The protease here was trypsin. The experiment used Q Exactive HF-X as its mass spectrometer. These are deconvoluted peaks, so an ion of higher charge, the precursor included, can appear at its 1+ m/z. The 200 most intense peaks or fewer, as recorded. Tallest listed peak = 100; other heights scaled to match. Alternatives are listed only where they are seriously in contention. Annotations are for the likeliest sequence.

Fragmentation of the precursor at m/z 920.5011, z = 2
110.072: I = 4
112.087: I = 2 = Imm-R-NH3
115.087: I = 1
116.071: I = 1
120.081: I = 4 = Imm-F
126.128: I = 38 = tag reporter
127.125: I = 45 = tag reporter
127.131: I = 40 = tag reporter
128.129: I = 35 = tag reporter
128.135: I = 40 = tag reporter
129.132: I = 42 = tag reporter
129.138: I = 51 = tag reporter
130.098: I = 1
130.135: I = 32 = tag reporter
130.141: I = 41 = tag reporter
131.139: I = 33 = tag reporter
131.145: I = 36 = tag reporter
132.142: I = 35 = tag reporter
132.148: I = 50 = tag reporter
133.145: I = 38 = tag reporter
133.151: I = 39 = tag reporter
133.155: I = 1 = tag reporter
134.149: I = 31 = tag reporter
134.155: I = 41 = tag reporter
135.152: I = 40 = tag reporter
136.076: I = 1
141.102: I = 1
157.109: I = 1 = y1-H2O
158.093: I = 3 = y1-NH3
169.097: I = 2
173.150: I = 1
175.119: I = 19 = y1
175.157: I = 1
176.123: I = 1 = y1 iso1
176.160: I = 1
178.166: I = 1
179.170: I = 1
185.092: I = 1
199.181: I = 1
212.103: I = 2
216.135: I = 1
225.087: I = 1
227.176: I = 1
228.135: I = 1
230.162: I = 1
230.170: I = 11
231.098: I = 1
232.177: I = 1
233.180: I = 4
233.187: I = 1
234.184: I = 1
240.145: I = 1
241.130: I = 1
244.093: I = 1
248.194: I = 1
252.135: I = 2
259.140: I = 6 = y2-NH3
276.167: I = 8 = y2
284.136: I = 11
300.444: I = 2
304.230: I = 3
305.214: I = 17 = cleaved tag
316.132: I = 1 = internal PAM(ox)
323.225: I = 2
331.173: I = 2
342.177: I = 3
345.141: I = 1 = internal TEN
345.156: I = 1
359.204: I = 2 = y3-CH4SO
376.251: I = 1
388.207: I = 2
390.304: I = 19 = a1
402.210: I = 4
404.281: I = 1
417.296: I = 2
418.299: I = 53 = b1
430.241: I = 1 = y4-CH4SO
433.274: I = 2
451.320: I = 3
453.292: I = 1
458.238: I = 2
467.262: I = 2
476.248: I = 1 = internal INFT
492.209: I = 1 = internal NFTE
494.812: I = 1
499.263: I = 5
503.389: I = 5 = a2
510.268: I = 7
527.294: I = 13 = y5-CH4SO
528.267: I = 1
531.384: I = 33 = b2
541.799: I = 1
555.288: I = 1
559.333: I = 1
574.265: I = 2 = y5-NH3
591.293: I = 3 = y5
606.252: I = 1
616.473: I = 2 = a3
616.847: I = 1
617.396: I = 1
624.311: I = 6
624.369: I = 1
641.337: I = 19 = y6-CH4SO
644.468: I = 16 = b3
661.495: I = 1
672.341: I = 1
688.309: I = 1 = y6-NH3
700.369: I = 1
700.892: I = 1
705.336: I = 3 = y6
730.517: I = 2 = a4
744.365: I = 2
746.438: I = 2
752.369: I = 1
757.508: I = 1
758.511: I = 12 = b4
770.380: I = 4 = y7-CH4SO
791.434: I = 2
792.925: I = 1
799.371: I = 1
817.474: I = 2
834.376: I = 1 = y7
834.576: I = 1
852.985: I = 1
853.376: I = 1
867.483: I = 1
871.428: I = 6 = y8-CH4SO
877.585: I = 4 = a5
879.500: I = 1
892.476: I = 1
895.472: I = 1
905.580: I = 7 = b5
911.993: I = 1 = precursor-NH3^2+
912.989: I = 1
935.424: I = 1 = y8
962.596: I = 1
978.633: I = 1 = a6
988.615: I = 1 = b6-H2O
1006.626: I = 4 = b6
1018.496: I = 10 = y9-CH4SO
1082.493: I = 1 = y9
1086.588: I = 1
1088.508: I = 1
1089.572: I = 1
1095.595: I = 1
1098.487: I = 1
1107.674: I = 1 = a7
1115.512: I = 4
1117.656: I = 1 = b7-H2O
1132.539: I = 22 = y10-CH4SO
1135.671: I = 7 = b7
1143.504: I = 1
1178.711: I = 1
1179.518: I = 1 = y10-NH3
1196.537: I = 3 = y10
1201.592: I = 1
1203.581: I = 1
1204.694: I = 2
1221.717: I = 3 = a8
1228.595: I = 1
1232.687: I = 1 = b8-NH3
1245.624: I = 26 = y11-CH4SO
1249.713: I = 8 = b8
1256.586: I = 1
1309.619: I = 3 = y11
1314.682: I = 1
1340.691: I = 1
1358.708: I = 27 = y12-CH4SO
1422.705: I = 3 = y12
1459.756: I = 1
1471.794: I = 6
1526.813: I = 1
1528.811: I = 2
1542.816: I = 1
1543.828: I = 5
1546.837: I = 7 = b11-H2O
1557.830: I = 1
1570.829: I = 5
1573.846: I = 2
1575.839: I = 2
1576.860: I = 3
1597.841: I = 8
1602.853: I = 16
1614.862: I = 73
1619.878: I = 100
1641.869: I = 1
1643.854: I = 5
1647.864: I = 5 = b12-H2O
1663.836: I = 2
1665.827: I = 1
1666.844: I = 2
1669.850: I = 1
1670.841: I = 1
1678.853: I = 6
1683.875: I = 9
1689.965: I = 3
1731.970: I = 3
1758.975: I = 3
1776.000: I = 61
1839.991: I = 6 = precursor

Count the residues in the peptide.
It has 13 residues.

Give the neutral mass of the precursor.
1838.988 Da [(m/z − 1.00728) × 2].

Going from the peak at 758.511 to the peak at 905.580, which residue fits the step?
Between the peaks lies a gap of 147.069, matching phenylalanine (F), for which the residue mass is 147.068.

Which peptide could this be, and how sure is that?
(tmtpro)-LIINFTENPAM(ox)TR (0.99)

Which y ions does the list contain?
y1, y2, y5, y6, y7, y8, y9, y10, y11 and y12.